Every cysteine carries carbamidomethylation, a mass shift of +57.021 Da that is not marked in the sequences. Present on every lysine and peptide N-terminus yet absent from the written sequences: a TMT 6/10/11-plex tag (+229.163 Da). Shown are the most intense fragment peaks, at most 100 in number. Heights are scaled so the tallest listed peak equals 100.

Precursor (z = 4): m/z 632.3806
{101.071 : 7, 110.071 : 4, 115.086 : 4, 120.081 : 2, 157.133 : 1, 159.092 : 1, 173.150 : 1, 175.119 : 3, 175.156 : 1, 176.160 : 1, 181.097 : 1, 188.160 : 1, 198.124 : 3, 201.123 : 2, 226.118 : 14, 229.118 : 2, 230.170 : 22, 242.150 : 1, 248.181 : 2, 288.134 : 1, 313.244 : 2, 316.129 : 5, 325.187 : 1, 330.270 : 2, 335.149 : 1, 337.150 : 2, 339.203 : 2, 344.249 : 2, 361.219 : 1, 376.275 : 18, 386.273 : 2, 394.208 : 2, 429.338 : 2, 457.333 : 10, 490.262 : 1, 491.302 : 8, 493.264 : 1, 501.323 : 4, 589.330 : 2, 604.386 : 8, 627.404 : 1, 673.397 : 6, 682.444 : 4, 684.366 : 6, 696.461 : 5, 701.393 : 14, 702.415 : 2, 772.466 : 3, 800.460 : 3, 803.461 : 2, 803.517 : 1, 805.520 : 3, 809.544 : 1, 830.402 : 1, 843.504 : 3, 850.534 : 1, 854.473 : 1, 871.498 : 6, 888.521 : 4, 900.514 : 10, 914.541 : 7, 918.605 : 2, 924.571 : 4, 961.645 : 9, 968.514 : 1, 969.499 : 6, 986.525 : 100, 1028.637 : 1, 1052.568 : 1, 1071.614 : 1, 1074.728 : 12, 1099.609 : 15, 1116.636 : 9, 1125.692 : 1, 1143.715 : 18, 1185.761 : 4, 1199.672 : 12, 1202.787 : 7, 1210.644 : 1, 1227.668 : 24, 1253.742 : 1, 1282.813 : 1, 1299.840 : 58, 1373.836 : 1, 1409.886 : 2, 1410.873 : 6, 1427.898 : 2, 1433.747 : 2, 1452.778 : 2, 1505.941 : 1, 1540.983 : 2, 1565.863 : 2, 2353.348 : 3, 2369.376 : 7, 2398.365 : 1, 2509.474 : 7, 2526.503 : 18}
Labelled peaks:
101.071 imm. Q
159.092 imm. W
198.124 QP-CO internal
201.123 EV-CO internal
226.118 QP internal
229.118 EV internal
230.170 tag ion
242.150 LQ internal
288.134 WE-CO internal
316.129 WE internal
339.203 LQP internal
376.275 y1
386.273 b1
491.302 y2
604.386 y3
673.397 a3
684.366 b3-NH3
696.461 PQLK internal
701.393 b3
772.466 a4
800.460 b4
809.544 PQLKI internal
843.504 a5
854.473 b5-NH3
871.498 b5
924.571 PQLKID internal
961.645 y4
968.514 b6-H2O
969.499 b6-NH3
986.525 b6
1071.614 a7
1074.728 y5
1099.609 b7
1185.761 y6-NH3
1199.672 a8
1202.787 y6
1210.644 b8-NH3
1227.668 b8
1282.813 y7-NH3
1299.840 y7
1409.886 y8-H2O
1410.873 y8-NH3
1427.898 y8
1452.778 b10
1540.983 y9
1565.863 b11
2526.503 precursor
First choice: RWEVADLQPQLKIDK, probability 99%
Mass error: -0.2 ppm
Intensity explained: 74%
Bond coverage: 13 of 14
From protein: Cytochrome b-c1 complex subunit 2, mitochondrial (UQCRC2, P22695)
Position in protein: 148-162
Protein's organism: Homo sapiens

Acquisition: The biological source of the sample is Homo sapiens. Proteins were subjected to digestion with trypsin. Data acquired on Q Exactive HF-X. Fragment peaks have been charge-reduced to 1+ wherever their charge could be determined.